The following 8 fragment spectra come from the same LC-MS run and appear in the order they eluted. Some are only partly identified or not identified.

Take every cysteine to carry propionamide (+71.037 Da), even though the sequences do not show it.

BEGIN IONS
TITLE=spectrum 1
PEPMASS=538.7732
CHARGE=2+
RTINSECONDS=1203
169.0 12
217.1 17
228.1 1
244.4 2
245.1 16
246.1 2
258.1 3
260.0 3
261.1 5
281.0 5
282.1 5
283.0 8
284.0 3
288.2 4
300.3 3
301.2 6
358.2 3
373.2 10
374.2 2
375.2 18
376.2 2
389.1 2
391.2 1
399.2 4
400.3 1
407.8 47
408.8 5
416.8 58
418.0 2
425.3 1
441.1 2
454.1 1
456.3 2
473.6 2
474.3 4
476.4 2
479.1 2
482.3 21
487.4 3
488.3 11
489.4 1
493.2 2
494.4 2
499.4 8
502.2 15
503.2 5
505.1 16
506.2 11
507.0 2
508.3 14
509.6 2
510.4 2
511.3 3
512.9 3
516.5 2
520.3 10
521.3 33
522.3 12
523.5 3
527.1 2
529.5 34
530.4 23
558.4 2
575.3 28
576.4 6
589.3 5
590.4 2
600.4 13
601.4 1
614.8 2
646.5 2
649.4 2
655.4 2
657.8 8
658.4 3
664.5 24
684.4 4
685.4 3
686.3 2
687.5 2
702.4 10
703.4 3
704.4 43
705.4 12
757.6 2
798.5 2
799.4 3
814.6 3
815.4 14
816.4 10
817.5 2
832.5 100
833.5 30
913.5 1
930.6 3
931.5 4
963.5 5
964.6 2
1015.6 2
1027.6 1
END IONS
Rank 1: LMQESLNNK - firm, 99%
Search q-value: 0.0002
Marked peaks:
217.1: a2+
245.1: b2+
261.1: y2+
288.2: y5++
358.2: y3-NH3+
373.2: b3+
374.2: b3+ 13C
375.2: y3+
376.2: y3+ 13C
407.8: y7-H2O++
416.8: y7++
482.3: y8++
488.3: y4+
489.4: y4+ 13C
502.2: b4+
503.2: b4+ 13C
529.5: precursor-H2O++
575.3: y5+
576.4: y5+ 13C
589.3: b5+
590.4: b5+ 13C
684.4: b6-H2O+
702.4: b6+
703.4: b6+ 13C
704.4: y6+
705.4: y6+ 13C
799.4: b7-NH3+
815.4: y7-NH3+
832.5: y7+
833.5: y7+ 13C
930.6: b8+
963.5: y8+
964.6: y8+ 13C

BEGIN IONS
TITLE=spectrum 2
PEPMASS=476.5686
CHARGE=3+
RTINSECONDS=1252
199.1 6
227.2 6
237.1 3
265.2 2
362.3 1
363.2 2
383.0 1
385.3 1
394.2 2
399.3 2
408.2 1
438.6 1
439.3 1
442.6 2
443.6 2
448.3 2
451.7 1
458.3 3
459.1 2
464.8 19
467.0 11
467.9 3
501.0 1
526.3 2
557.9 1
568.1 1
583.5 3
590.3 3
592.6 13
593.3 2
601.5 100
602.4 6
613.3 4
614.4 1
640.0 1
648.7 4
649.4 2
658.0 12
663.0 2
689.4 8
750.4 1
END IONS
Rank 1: LLSNHSYSSTYR - firm, 99%
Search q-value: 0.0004
Marked peaks:
199.1: a2+
227.2: b2+
526.3: y4+
592.6: y10-H2O++
601.5: y10++
613.3: y5+
614.4: y5+ 13C
658.0: y11++

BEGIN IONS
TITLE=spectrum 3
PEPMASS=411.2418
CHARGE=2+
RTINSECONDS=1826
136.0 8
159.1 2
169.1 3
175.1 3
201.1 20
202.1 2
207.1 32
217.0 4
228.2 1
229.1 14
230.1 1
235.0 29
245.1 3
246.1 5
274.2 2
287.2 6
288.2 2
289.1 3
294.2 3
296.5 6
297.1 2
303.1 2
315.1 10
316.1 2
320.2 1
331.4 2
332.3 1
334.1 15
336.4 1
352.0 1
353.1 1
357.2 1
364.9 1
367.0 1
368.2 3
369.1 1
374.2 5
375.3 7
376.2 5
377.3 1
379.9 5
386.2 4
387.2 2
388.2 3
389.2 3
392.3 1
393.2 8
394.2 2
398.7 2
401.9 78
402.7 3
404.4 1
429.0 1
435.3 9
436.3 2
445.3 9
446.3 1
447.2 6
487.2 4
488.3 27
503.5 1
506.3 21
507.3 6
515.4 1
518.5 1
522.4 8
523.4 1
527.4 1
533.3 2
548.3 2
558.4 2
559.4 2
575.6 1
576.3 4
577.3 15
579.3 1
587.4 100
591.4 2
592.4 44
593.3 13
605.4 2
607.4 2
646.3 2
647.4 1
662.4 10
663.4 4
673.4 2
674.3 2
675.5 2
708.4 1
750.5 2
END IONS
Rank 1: AYVLEVK - firm, 99%
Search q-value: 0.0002
Marked peaks:
136.0: Y immonium
207.1: a2+
217.0: b2-H2O+
229.1: y2-NH3+
235.0: b2+
246.1: y2+
294.2: y5++
334.1: b3+
375.3: y3+
401.9: precursor-H2O++
447.2: b4+
488.3: y4+
576.3: b5+
587.4: y5+
675.5: b6+
750.5: y6+

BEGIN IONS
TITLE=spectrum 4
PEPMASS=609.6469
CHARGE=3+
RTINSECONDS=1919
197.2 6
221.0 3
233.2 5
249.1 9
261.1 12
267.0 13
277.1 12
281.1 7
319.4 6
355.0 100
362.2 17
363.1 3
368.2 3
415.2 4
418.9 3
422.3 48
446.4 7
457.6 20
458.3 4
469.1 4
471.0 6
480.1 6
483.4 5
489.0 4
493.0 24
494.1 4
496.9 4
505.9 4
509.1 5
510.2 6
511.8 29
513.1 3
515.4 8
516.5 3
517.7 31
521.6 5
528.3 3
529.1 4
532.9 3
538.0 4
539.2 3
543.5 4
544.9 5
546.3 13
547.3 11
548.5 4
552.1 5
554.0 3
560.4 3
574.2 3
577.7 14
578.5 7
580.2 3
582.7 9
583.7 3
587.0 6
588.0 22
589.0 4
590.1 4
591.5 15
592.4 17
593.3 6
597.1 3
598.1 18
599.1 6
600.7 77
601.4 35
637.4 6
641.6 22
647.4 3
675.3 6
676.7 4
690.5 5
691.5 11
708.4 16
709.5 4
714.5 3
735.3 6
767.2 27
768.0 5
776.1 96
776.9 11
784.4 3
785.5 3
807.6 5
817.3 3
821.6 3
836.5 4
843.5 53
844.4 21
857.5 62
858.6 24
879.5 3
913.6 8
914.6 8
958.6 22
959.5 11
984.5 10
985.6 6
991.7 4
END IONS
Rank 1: YLPTAPAAQAPAQTPDSK - firm, 99%
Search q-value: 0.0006
Marked peaks:
249.1: a2+
277.1: b2+
422.3: y8++
457.6: y9++ or b9++
493.0: b10++
546.3: b5+
641.6: y13++
675.3: y6+
691.5: b14++
776.1: y16++
785.5: b8+
843.5: y8+
844.4: y8+ 13C
913.6: b9+
914.6: y9+
984.5: b10+
985.6: b10+ 13C

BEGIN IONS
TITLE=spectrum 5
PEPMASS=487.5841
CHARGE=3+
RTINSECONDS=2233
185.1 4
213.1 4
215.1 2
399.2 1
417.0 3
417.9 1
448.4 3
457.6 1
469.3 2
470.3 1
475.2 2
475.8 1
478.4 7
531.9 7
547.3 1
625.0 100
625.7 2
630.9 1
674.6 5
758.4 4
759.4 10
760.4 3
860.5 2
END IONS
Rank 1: IVWIDGSEEEKR - good, 90%
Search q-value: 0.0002
Marked peaks:
185.1: a2+
213.1: b2+
399.2: b3+
417.0: y10+++
475.2: y8++
531.9: y9++
625.0: y10++
674.6: y11++
759.4: y6-H2O+

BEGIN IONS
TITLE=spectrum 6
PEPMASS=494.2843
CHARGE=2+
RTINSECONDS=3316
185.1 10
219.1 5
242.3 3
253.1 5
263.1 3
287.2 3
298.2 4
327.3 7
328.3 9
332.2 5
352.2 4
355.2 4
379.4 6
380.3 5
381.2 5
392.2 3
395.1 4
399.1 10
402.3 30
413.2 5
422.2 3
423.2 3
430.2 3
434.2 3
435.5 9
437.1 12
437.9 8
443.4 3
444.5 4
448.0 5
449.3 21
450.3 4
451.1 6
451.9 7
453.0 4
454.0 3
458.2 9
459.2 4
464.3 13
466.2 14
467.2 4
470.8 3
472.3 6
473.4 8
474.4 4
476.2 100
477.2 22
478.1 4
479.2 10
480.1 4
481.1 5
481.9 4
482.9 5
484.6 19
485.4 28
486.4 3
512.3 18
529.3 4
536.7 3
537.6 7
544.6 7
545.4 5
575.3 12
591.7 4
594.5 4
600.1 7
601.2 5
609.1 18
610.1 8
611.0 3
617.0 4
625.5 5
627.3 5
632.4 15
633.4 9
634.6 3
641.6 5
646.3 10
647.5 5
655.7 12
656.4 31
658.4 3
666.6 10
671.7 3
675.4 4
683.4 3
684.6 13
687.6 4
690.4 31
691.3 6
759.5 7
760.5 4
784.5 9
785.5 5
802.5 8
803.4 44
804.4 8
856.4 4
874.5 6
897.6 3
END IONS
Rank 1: LAIDVPGFR - firm, 99%
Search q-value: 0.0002
Marked peaks:
185.1: b2+
298.2: b3+
402.3: y7++
413.2: b4+
458.2: y4-H2O+
476.2: y4+
477.2: y4+ 13C
485.4: precursor-H2O++
512.3: b5+
575.3: y5+
690.4: y6+
691.3: y6+ 13C
803.4: y7+
804.4: y7+ 13C
856.4: y8-H2O+
874.5: y8+

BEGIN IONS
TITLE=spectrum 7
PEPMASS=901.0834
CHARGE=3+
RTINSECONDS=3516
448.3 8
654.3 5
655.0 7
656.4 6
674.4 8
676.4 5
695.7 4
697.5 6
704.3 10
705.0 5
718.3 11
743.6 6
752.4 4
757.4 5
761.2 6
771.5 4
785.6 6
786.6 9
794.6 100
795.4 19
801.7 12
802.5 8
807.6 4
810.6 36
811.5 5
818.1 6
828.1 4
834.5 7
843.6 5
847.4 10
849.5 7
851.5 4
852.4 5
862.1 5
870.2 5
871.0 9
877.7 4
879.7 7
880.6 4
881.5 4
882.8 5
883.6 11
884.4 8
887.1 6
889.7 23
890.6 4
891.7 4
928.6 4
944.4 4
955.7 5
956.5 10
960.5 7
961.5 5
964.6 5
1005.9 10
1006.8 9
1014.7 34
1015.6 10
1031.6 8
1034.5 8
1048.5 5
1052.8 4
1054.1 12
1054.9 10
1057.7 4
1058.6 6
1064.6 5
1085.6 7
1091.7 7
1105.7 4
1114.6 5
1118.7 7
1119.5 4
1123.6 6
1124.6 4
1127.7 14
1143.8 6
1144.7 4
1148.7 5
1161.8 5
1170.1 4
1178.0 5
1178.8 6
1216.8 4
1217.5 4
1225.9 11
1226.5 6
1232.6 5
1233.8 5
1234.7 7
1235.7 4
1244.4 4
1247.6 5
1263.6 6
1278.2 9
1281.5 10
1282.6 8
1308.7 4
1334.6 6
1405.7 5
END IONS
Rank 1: MTIQTVTADSIM[+15.9949]MNNEDNDITLSK - fair, 75%; MTIQTVTADSIMM[+15.9949]NNEDNDITLSK - speculative, 20%
The peaks do not settle the modification site.
Marked peaks for the leading candidate:
448.3: y4+
674.4: b6+
676.4: y6+
871.0: y15++
956.5: b17++
1005.9: y18-NH3++ or y18-H2O++
1014.7: y18++
1031.6: b10-NH3+
1034.5: y9+
1048.5: b10+
1127.7: b20++
1148.7: y10+
1278.2: b23++
1308.7: b12+

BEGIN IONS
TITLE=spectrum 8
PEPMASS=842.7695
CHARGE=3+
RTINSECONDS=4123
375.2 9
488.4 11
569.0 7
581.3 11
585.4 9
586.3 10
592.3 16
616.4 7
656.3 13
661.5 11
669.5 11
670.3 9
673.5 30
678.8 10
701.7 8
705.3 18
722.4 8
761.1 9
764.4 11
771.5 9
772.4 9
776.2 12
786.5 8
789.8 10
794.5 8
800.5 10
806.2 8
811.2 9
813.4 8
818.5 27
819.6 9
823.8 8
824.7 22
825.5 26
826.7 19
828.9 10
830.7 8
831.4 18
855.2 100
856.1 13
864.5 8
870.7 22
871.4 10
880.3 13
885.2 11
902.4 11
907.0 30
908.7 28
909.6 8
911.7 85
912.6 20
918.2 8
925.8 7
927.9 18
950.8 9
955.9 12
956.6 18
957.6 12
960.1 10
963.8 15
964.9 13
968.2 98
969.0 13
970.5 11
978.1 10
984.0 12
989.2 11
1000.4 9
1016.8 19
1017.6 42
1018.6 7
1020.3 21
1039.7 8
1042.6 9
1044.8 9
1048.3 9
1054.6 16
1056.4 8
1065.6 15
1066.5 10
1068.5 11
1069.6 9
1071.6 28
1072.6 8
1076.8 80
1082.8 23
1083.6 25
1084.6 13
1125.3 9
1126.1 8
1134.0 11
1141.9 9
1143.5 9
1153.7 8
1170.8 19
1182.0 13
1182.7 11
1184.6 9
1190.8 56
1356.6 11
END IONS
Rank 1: EIGNNASLANVSWVNNGLGQIDIK - firm, 99%
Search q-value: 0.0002
Marked peaks:
375.2: y3+
488.4: y4+
581.3: b6-H2O+
616.4: y5+
673.5: y6+
722.4: y13++
786.5: y7+
825.5: y8-H2O+
864.5: y16++
927.9: b18++
1000.4: y19++
1020.3: b20++
1065.6: b11-H2O+
1066.5: b11-H2O+ 13C
1071.6: y10+
1072.6: y10+ 13C
1076.8: b21++
1083.6: b11+
1084.6: b11+ 13C
1170.8: y11+
1190.8: b23++
1356.6: b13+ or y12+

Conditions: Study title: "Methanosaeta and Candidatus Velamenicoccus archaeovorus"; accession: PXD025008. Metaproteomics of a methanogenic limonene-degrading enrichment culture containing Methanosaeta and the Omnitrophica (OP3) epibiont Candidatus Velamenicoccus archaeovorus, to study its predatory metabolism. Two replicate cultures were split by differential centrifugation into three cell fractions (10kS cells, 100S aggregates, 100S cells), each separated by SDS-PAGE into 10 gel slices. Sample conditions: run type: fraction series; organism: Methanosaeta and Candidatus Velamenicoccus archaeovorus (enrichment culture); material: cells; medium: methanogenic medium with limonene as carbon source; extract: 10 000 S pellet (10kS cells); fraction: gel slice 02. Proteins were proteolysed with trypsin. The mass spectrometer used was LTQ Orbitrap Velos, with CID as the fragmentation method. Low-resolution MS/MS; allow 0.5 m/z on fragment masses.